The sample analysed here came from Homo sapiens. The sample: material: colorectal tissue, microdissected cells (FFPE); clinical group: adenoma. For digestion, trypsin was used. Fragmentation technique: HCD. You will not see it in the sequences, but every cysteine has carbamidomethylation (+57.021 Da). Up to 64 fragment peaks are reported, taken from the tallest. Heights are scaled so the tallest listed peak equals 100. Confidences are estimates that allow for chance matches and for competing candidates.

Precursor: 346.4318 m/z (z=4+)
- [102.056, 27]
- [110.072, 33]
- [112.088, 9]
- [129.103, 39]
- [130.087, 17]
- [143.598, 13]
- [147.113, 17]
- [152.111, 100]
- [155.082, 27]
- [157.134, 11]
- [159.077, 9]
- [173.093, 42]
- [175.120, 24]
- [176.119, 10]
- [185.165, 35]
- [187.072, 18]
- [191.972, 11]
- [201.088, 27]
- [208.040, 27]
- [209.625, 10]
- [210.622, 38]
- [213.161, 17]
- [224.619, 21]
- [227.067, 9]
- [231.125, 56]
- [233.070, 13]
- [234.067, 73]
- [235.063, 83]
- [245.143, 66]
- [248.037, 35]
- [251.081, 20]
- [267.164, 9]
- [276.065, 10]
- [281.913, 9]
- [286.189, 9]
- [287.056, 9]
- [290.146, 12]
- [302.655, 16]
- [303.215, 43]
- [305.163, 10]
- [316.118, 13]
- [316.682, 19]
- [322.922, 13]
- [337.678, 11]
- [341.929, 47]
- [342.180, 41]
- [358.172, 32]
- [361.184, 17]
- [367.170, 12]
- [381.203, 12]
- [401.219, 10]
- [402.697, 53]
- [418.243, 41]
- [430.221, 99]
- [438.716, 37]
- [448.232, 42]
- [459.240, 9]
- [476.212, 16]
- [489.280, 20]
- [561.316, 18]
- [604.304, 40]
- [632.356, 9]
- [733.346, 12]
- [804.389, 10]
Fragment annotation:
- y1 +K, 147.113
- y2 +R, 303.215
- y2^2, 152.111
- y3 +D, 418.243
- y3^2, 209.625
- y4 +A, 489.280
- y4^2, 245.143
- y5 +D, 604.304
- y5^2, 302.655
- y6 +E, 733.346
- y7 +A, 804.389
- y7^2, 402.697
- y8^2 +I, 459.240
- b2 +EA, 201.088
- y1-H2O, 129.103
- y1-NH3, 130.087
- y2-NH3, 286.189
- y2-NH3^2, 143.598
- y3-NH3, 401.219
- y6-H2O^2, 358.172
- b4-H2O, 448.232
- b4-H2O^2, 224.619
- b5-H2O, 561.316
- b6-H2O, 632.356
- b6-H2O^2, 316.682
- b7-H2O^2, 381.203
- b8-H2O^2, 438.716
- a1, 102.056
- a2, 173.093
- precursor-H2O^4, 341.929
- internal DA-CO, 159.077
- internal DA, 187.072
- Imm-H, 110.072
- Imm-R-NH3, 112.088
- precursor-H2O^4+i, 342.180
Peptide: EAKHIAEDADRK
Certainty: high
Also possible: -
Chemical formula: C57H95N19O21 | Calculated mass: 1381.6950 Da | Precursor error: +2.2 ppm | Intensity explained: 57% | Backbone bonds with an ion: 9 of 11 | From protein: Tropomyosin alpha-1 chain (TPM1, P09493) | Taxon: Homo sapiens | Neutral mass: 1381.698 Da | Stretches of unproven order: E1-A2, K3-H4